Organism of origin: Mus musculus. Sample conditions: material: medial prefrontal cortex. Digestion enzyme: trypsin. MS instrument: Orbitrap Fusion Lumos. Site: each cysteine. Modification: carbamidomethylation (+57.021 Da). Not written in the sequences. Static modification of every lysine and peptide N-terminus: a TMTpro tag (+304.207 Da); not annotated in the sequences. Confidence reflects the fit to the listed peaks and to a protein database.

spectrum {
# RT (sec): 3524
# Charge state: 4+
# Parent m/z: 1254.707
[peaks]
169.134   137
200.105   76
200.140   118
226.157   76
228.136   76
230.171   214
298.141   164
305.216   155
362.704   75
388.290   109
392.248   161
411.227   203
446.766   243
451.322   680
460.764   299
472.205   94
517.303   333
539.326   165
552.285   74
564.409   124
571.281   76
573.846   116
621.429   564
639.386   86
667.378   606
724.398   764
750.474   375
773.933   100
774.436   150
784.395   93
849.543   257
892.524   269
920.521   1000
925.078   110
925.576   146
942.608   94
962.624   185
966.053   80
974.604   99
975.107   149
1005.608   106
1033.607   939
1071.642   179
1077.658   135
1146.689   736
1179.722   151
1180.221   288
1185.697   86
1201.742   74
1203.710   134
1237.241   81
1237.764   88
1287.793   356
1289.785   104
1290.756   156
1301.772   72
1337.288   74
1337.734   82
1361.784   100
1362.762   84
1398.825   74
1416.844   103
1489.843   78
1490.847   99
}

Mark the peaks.
451.322 (y1), 564.409 (y2), 621.429 (y3), 750.474 (y4), 849.543 (y5), 962.624 (y6), 1077.658 (y7), 539.326 (y7(2+)), 1287.793 (y9), 1416.844 (y10), 925.078 (y11(2+)), 974.604 (y12(2+)), 1179.722 (y16(2+)), 392.248 (b1), 667.378 (b3), 724.398 (b4), 920.521 (b6), 1033.607 (b7), 1146.689 (b8), 1203.710 (b9), 1290.756 (b10), 1361.784 (b11), 1489.843 (b12), 1398.825 (y10-H2O), 1185.697 (b9-H2O), 639.386 (a3), 892.524 (a6), 1005.608 (a7), 200.105 (int(AQ)), 200.140 (int(NI-CO)), 228.136 (int(NI)), 298.141 (int(PEA)), 411.227 (int(PEAI)), 472.205 (int(NIED)), 305.216 (cleaved tag), 925.576 (y11(2+) 13C), 975.107 (y12(2+) 13C), 1180.221 (y16(2+) 13C), 1490.847 (b12 13C)

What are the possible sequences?
SFQGPVLIGSAQGGVNIEDVAAENPEAIVKEPIDIVEGIK (high)

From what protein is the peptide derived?
Succinate--CoA ligase [ADP-forming] subunit beta, mitochondrial (Sucla2, Q9Z2I9), residues 176 to 215.